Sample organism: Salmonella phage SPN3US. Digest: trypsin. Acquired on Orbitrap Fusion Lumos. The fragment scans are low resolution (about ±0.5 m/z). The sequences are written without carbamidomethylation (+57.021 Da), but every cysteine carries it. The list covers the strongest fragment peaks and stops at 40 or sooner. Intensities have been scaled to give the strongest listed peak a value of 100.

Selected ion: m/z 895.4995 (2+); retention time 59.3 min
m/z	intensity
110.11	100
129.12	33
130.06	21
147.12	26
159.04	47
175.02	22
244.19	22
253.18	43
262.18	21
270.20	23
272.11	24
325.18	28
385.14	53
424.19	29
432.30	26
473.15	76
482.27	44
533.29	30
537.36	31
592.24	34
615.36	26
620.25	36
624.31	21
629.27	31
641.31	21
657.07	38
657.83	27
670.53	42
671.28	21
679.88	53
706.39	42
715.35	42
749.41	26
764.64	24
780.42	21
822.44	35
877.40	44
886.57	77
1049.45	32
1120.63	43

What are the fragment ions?
147.12 is y1+, 262.18 is y2+, 432.30 is y4+, 533.29 is y5+, 670.53 is y6+, 270.20 is b2+, 482.27 is b4+, 1120.63 is b11+, 679.88 is b13++, 715.35 is b14++, 822.44 is b16++, 129.12 is y1-H2O+, 244.19 is y2-H2O+, 253.18 is b2-NH3+, 886.57 is p-H2O++, 110.11 is immonium H

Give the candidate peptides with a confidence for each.
LRPDVIVNAAAHTAVDK
P(correct): 99%